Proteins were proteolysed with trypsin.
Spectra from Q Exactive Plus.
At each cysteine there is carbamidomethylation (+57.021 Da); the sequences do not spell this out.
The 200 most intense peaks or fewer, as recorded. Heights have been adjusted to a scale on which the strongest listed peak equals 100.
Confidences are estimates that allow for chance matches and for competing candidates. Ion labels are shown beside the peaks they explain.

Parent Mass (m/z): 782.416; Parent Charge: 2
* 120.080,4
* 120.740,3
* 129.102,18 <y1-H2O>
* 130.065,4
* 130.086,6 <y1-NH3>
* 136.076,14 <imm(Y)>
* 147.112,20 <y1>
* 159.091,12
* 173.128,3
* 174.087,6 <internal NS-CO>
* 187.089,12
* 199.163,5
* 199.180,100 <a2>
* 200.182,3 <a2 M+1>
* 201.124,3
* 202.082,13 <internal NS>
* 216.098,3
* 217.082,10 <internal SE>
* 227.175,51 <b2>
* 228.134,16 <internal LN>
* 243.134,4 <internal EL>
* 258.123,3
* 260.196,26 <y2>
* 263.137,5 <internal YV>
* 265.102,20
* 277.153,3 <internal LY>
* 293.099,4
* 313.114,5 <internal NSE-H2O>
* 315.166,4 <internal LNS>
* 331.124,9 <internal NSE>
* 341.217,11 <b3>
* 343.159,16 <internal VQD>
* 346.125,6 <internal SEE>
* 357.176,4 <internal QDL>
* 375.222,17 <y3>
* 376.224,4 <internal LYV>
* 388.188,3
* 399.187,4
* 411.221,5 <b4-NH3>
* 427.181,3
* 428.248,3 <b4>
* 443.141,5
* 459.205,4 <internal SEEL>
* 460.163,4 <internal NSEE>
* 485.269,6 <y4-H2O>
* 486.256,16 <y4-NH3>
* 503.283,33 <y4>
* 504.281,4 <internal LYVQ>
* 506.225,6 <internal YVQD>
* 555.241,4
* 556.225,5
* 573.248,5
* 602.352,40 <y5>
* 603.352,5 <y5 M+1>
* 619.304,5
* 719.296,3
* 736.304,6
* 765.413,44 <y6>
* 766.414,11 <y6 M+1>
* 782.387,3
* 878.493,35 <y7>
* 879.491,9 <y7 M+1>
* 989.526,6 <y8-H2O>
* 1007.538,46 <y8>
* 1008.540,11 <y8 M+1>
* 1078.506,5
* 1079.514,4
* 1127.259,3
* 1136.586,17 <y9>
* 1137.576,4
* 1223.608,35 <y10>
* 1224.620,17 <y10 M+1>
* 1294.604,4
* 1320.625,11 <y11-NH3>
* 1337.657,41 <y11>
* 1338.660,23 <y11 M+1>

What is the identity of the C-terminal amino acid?
Lysine, K.

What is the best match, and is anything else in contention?
ILNSEELYVQDLK
Posterior probability: 0.99
Next best: -

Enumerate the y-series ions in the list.
y1, y2, y3, y4, y5, y6, y7, y8, y9, y10 and y11.